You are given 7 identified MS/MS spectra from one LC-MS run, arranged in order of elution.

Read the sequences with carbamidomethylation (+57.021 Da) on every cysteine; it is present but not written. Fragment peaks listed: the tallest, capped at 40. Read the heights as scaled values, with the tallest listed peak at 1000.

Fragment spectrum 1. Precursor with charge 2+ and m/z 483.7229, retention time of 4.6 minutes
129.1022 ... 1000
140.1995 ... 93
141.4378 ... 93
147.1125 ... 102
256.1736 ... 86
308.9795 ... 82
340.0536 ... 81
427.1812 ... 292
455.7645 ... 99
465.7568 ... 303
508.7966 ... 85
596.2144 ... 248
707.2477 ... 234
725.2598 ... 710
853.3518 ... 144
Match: LKECCEK
Est. probability: 0.90
Calculated monoisotopic mass: 965.4310 Da
Measured neutral mass: 965.431 Da
Annotation: 129.1022 (y1-H2O); 147.1125 (y1); 427.1812 (y6++); 596.2144 (y4); 707.2477 (y5-H2O); 725.2598 (y5); 853.3518 (y6)

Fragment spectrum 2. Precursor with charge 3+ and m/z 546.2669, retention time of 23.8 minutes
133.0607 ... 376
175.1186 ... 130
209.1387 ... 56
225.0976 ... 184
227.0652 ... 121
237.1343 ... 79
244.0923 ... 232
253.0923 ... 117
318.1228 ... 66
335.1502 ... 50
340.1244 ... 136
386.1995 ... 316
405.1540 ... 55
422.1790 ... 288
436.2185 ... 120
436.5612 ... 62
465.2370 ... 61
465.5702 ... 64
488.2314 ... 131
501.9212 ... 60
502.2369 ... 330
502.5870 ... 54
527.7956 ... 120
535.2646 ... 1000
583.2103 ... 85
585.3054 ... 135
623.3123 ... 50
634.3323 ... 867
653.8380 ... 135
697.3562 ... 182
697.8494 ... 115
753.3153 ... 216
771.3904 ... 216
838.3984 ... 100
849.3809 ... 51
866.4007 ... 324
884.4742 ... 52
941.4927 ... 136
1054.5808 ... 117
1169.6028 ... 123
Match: DQSHDLGLHVLSCR
Est. probability: 0.99
Calculated monoisotopic mass: 1635.7787 Da
Measured neutral mass: 1635.779 Da
Annotation: 175.1186 (y1); 209.1387 (internal HV-CO); 225.0976 (internal SH); 227.0652 (b2-NH3); 237.1343 (internal HV); 244.0923 (b2); 253.0923 (internal HD); 318.1228 (y2-NH3); 335.1502 (y2); 340.1244 (internal SHD); 386.1995 (y6++); 405.1540 (y3-NH3); 422.1790 (y3); 465.2370 (y12+++); 465.5702 (y12+++ isotope); 502.2369 (b9++); 527.7956 (y9++); 535.2646 (y4); 583.2103 (b5); 585.3054 (y10++); 634.3323 (y5); 653.8380 (y11++); 697.3562 (y12++); 753.3153 (b7); 771.3904 (y6); 838.3984 (a8); 849.3809 (b8-NH3); 866.4007 (b8); 884.4742 (y7); 941.4927 (y8); 1054.5808 (y9); 1169.6028 (y10)

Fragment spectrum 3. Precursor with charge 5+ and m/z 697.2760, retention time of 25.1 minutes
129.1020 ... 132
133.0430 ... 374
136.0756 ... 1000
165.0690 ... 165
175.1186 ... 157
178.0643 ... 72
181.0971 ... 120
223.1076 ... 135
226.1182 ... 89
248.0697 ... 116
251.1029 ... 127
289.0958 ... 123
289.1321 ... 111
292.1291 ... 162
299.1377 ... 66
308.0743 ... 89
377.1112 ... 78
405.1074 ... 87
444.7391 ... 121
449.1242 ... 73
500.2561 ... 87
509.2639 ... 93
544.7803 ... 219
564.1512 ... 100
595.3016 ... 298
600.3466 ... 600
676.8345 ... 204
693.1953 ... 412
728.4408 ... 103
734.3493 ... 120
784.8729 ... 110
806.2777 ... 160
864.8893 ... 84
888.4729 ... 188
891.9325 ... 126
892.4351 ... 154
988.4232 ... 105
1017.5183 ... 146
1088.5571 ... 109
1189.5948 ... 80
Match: CQCDELCSYYQSCCTDYTAECKPQVTR
Est. probability: 0.99
Calculated monoisotopic mass: 3481.3448 Da
Measured neutral mass: 3481.344 Da
Annotation: 133.0430 (a1); 136.0756 (imm Y); 175.1186 (y1); 223.1076 (internal SY-CO); 226.1182 (internal PQ); 248.0697 (internal CS); 251.1029 (internal SY); 289.0958 (b2); 289.1321 (internal CK); 292.1291 (internal YQ); 377.1112 (internal CTD); 405.1074 (internal CDE); 444.7391 (y7++); 449.1242 (b3); 500.2561 (y8-H2O++); 509.2639 (y8++); 544.7803 (y9++); 564.1512 (b4); 595.3016 (y10++); 600.3466 (y5); 676.8345 (y11++); 693.1953 (b5); 728.4408 (y6); 734.3493 (y12++); 784.8729 (y13++); 806.2777 (b6); 864.8893 (y14++); 888.4729 (y7); 988.4232 (y16++); 1017.5183 (y8); 1088.5571 (y9); 1189.5948 (y10)

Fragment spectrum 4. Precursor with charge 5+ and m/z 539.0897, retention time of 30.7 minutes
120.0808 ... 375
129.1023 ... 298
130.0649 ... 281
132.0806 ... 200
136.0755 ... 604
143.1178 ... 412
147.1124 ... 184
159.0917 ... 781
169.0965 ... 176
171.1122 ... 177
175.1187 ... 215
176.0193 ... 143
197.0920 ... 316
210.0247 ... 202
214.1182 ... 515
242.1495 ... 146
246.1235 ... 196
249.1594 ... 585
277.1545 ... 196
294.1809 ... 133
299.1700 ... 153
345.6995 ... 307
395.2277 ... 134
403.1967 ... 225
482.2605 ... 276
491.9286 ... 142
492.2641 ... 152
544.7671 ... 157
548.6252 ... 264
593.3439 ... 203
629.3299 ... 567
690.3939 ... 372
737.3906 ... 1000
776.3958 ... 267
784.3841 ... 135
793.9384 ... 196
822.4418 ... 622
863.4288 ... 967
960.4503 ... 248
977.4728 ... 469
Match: YILQGVTSWGLGCARPNKPGVYVR
Est. probability: 0.90
Calculated monoisotopic mass: 2690.4115 Da
Measured neutral mass: 2690.412 Da
Annotation: 136.0755 (imm Y); 143.1178 (internal GL-CO); 159.0917 (imm W); 171.1122 (internal GL); 175.1187 (y1); 242.1495 (internal LQ); 249.1594 (a2); 277.1545 (b2); 299.1700 (internal LQG); 345.6995 (y6++); 491.9286 (y13+++); 492.2641 (y13+++ isotope); 548.6252 (y15+++); 593.3439 (y5); 690.3939 (y6); 737.3906 (y13++); 793.9384 (y14++); 822.4418 (y15++)

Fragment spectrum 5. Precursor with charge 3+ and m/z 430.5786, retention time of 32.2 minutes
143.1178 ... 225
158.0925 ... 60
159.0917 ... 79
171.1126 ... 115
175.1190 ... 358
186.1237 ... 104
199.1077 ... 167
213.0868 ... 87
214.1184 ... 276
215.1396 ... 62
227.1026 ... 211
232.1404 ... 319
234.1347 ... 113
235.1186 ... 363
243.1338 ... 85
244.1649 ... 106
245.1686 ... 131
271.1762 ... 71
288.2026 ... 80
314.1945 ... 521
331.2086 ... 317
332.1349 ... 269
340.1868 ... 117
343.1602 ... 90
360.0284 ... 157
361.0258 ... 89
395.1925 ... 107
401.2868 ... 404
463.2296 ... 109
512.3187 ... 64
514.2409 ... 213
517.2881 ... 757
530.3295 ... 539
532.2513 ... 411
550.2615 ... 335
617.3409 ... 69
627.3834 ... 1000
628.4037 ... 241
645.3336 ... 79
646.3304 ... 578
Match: HPDLSIPELLR
Est. probability: 0.99
Calculated monoisotopic mass: 1288.7139 Da
Measured neutral mass: 1288.714 Da
Annotation: 158.0925 (y1-NH3); 175.1190 (y1); 199.1077 (internal PE-CO); 213.0868 (internal PD); 215.1396 (internal EL-CO); 227.1026 (internal PE); 235.1186 (b2); 243.1338 (internal EL); 271.1762 (y2-NH3); 288.2026 (y2); 314.1945 (y5++); 332.1349 (b3-H2O); 340.1868 (internal IPE); 401.2868 (y3); 463.2296 (b4); 512.3187 (y4-H2O); 530.3295 (y4); 532.2513 (b5-H2O); 550.2615 (b5); 627.3834 (y5); 645.3336 (b6-H2O)

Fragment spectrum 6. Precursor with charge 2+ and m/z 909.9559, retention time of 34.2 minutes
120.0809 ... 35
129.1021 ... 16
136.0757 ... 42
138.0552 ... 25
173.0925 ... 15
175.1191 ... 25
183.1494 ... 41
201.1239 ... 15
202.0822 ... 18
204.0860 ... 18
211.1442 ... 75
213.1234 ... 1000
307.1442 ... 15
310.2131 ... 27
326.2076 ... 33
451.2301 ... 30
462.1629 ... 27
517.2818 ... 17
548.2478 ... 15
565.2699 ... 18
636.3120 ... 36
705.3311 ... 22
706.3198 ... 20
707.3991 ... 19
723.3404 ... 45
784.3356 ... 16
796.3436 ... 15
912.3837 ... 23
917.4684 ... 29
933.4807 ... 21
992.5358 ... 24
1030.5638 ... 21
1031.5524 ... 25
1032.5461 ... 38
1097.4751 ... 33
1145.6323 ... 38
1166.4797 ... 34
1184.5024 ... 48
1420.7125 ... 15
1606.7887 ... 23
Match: TAECPGPAQNASPLVLPP
Est. probability: 0.90
Calculated monoisotopic mass: 1817.8982 Da
Measured neutral mass: 1817.897 Da
Annotation: 173.0925 (b2); 183.1494 (internal PL-CO); 211.1442 (internal PL); 213.1234 (y2); 310.2131 (internal PLV); 326.2076 (y3); 451.2301 (internal PGPAQ); 462.1629 (b4); 565.2699 (internal PGPAQN); 784.3356 (b8); 912.3837 (b9); 1097.4751 (b11); 1166.4797 (b12-H2O); 1184.5024 (b12); 1606.7887 (b16)

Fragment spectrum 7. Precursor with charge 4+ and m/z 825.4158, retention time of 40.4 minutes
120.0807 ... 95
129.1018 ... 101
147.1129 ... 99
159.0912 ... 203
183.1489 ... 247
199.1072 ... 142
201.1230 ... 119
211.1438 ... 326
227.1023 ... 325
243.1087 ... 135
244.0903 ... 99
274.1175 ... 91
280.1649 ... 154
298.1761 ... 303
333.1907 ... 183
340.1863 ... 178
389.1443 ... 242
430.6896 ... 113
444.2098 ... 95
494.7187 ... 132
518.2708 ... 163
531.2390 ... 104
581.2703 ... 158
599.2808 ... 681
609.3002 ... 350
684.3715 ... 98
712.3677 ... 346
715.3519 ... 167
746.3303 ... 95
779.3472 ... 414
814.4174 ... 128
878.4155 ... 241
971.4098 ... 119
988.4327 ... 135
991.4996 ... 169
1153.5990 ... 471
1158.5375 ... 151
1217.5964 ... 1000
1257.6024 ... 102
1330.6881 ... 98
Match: QDSLSSQNQLGVLPLSWDIPELVNM[Oxidation]GQWK
Est. probability: 0.98
Calculated monoisotopic mass: 3297.6340 Da
Measured neutral mass: 3297.634 Da
Annotation: 129.1018 (y1-H2O); 147.1129 (y1); 159.0912 (imm W); 183.1489 (internal LP-CO); 199.1072 (internal PE-CO); 201.1230 (internal SL); 211.1438 (internal LP); 227.1023 (internal PE); 243.1087 (internal QN); 244.0903 (b2); 274.1175 (internal SW); 280.1649 (internal PLS-H2O); 298.1761 (internal PLS); 333.1907 (y2); 340.1863 (internal IPE); 389.1443 (internal SWD); 444.2098 (b4); 518.2708 (y4); 531.2390 (b5); 599.2808 (internal PLSWD); 609.3002 (y10++); 712.3677 (internal PLSWDI); 715.3519 (y6-CH4SO); 746.3303 (b7); 779.3472 (y6); 814.4174 (y7-CH4SO); 878.4155 (y7); 971.4098 (b9-NH3); 988.4327 (b9); 991.4996 (y8); 1153.5990 (y10-CH4SO); 1158.5375 (b11); 1217.5964 (y10); 1257.6024 (b12); 1330.6881 (y11)

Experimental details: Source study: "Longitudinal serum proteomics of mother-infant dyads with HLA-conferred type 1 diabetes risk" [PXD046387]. organism=Homo sapiens. The sample: material: serum; clinical group: HLA-conferred type 1 diabetes risk; time: time of delivery. enzyme=trypsin. Mass spectrometer Q Exactive HF, fragmentation HCD.